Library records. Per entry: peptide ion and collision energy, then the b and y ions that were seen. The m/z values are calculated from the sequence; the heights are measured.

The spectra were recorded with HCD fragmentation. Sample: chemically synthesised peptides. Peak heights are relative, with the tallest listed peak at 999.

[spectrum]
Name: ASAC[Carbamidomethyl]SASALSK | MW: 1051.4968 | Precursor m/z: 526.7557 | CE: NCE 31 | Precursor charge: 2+
147.113 143 = y1
159.076 396 = b2
230.114 69 = b3
234.145 247 = y2
347.229 52 = y3
390.144 111 = b4
412.203 353 = y8++
418.266 55 = y4
447.721 461 = y9++
491.237 187 = y10++
576.335 301 = y6
663.367 999 = y7
823.398 631 = y8
894.435 429 = y9
981.467 65 = y10

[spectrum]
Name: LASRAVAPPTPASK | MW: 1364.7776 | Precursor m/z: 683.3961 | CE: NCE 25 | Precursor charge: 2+
147.113 122 = y1
234.145 290 = y2
383.732 28 = b8++
402.235 990 = y4
428.262 25 = b4
432.259 21 = b9++
482.782 60 = b10++
566.827 65 = b12++
591.336 22 = y12++
598.367 142 = b6
600.335 29 = y6
610.343 30 = b13++
626.854 27 = y13++
669.404 972 = b7
697.388 838 = y7
766.457 88 = b8
768.425 118 = y8
938.531 60 = y10
964.557 999 = b10
1132.647 190 = b12
1219.679 110 = b13

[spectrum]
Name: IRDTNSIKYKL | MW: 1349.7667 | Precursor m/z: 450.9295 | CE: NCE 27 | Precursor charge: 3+
132.102 198 = y1
260.197 82 = y2
270.192 18 = b2
276.181 37 = y4++
300.659 44 = b5++
332.723 31 = y5++
344.175 73 = b6++
376.239 41 = y6++
385.219 61 = b3
423.260 141 = y3
483.785 45 = y8++
486.267 83 = b4
541.298 15 = y9++
546.296 178 = b9++
551.355 347 = y4
600.310 188 = b5
610.343 334 = b10++
619.349 999 = y10++
664.439 65 = y5
687.342 328 = b6
751.471 59 = y6
800.426 195 = b7
928.521 123 = b8
1091.584 35 = b9

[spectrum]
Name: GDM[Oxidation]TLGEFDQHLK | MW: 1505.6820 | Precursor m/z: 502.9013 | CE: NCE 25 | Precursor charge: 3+
147.113 118 = y1
173.056 311 = b2
260.197 112 = y2
263.161 60 = y4++
320.091 269 = b3
320.674 37 = y5++
394.208 338 = y6++
397.256 81 = y3
421.139 85 = b4
458.730 77 = y7++
487.241 999 = y8++
525.314 121 = y4
534.223 53 = b5
543.783 795 = y9++
591.244 26 = b6
594.306 993 = y10++
640.341 292 = y5
667.824 910 = y11++
720.287 44 = b7
787.410 337 = y6
916.452 87 = y7
973.474 454 = y8
1086.558 102 = y9
1187.605 6 = y10

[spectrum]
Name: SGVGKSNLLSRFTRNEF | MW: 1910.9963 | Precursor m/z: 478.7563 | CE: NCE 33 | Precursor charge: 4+
145.061 150 = b2
166.086 102 = y1
244.129 23 = b3
283.140 7 = y4++
301.151 6 = b4
315.664 4 = b7++
428.748 4 = b9++
429.246 15 = b5
485.249 12 = y7++
501.951 16 = b14+++
516.278 14 = b6
528.765 196 = y8++
537.958 98 = y13+++
556.965 385 = y14+++
565.273 6 = y4
585.307 342 = y9++
589.988 138 = y15+++
608.995 235 = y16+++
630.321 34 = b7
641.849 129 = y10++
666.321 10 = y5
698.870 173 = y11++
742.386 999 = y12++
743.405 230 = b8
806.434 78 = y13++
813.389 26 = y6
834.944 473 = y14++

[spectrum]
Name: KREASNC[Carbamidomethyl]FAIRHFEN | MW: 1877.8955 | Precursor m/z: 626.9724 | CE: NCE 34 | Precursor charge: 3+
133.061 529 = y1
243.145 27 = b4++
262.103 65 = y2
285.203 36 = b2
343.683 99 = b6++
408.212 61 = y6++
409.172 29 = y3
423.698 230 = b7++
443.730 35 = y7++
485.283 43 = b4
497.232 129 = b8++
517.264 39 = y8++
532.751 121 = b9++
546.231 125 = y4
572.315 60 = b5
589.293 95 = b10++
667.343 836 = b11++
686.358 295 = b6
702.332 230 = y5
735.873 999 = b12++
809.407 299 = b13++
815.416 376 = y6
846.389 99 = b7
873.928 242 = b14++
886.453 507 = y7
993.457 63 = b8
1033.521 185 = y8
1064.494 59 = b9

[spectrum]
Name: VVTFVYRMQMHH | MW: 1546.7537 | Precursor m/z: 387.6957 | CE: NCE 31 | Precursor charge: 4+
156.077 999 = y1
199.144 101 = b2
293.136 59 = y2
300.192 45 = b3
420.192 19 = y6++
424.176 21 = y3
501.723 233 = y7++
551.258 272 = y8++
624.792 130 = y9++
675.316 62 = y10++
683.275 16 = y5
1002.440 14 = y7

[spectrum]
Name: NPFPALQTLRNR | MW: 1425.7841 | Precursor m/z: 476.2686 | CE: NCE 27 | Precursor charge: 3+
175.119 6 = y1
212.103 31 = b2
359.171 57 = b3
394.230 7 = y6++
450.772 16 = y7++
486.291 60 = y8++
534.817 999 = y9++
608.352 159 = y10++
640.345 9 = b6
656.878 35 = y11++